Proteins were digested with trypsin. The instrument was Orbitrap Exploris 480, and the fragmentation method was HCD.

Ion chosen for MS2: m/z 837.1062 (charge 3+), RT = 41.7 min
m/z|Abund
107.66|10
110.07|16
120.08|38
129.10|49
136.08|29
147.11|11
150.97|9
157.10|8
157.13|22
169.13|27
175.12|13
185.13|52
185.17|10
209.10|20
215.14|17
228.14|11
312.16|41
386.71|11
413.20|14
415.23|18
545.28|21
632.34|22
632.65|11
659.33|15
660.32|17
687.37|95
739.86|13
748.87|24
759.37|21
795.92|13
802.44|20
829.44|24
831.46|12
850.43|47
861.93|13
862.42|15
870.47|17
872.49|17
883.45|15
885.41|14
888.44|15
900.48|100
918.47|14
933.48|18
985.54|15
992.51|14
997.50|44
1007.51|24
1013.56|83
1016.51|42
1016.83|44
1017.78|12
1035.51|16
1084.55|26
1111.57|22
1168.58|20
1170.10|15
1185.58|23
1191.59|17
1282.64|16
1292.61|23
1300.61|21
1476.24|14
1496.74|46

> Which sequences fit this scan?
{"HFFLNLGAIPVDTSFYPSDQIK": 0.99}

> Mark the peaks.
110.07 imm(H); 120.08 imm(F); 129.10 y(1)-H2O; 136.08 imm(Y); 147.11 y(1); 157.13 internal AI-CO; 185.13 internal AI; 312.16 internal PVD; 386.71 b(6)²⁺; 413.20 internal PVDT; 545.28 b(4); 659.33 b(5); 687.37 y(6); 739.86 y(13)-H2O²⁺; 748.87 y(13)²⁺; 829.44 b(7); 850.43 y(7); 883.45 b(8)-NH3; 900.48 b(8); 997.50 y(8); 1013.56 b(9); 1084.55 y(9); 1185.58 y(10); 1300.61 y(11); 1496.74 y(13)

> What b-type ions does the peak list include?
b4, b5, b6, b7, b8 and b9.

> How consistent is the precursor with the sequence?
Using the theoretical m/z of 837.0969, one obtains an error of +11.1 ppm.